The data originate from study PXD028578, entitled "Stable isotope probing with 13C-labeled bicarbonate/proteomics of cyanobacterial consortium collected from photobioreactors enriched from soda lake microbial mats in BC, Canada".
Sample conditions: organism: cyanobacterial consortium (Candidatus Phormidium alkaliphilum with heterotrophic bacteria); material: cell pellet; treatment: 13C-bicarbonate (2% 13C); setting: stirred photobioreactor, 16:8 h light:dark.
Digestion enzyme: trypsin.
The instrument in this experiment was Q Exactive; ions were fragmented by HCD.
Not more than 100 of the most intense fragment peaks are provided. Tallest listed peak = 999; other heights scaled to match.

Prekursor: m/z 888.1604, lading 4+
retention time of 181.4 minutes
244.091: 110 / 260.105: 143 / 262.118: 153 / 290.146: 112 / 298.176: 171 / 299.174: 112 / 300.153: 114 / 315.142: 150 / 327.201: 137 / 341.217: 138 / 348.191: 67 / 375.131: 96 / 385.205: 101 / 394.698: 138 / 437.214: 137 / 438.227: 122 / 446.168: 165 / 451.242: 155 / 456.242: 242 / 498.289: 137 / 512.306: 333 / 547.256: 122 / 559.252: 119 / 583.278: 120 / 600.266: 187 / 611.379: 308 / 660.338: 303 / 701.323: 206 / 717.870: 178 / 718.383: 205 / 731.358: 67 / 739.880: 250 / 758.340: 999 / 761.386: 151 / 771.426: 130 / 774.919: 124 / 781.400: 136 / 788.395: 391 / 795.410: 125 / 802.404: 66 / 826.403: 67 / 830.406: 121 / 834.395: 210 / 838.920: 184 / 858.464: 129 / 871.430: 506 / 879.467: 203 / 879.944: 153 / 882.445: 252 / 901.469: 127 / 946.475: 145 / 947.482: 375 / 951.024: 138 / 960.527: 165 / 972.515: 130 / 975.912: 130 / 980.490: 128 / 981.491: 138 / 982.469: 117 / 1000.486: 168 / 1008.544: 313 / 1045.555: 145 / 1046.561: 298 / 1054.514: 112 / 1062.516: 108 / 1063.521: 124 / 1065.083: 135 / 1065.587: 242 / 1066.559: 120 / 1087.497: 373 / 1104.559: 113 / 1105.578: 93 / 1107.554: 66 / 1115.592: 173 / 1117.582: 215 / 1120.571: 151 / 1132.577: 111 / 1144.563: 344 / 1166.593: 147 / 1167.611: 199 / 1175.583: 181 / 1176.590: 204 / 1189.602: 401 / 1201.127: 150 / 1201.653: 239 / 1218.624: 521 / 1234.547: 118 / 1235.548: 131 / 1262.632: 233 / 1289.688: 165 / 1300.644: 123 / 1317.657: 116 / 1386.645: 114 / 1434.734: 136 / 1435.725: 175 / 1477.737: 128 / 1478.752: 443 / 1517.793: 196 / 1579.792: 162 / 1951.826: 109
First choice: M[Oxidation]KEAALQIAGDPSGITPGDC[Carbamidomethyl]SSLM[Oxidation]SEIGTYFDR (99%)
PTMs: oxidation on M1, carbamidomethylation on C20 and oxidation on M24; Molecular formula: C149H237N39O55S3; Precursor mass error: +0.4 ppm; Bonds covered: 16 of 32; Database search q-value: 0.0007; Neutral mass: 3548.612 Da; Residues whose order the peaks leave open: M1-A5, G10-D11, P12-T16, P17-L23, D32-R33
Identified fragments:
244.091  AGD internal
290.146  y(2)
300.153  EIG internal
385.205  EAAL internal
394.698  b(7)^2
437.214  y(3)
451.242  b(8)^2
456.242  PSGIT internal
547.256  b(5)
600.266  y(4)
660.338  b(6)
701.323  y(5)
758.340  y(6)
788.395  b(7)
871.430  y(7)
901.469  b(8)
972.515  b(9)
975.912  y(17)^2
982.469  y(8)-H2O
1000.486  y(8)
1087.497  y(9)
1144.563  b(11)
1234.547  y(10)
1235.548  y(10) 13C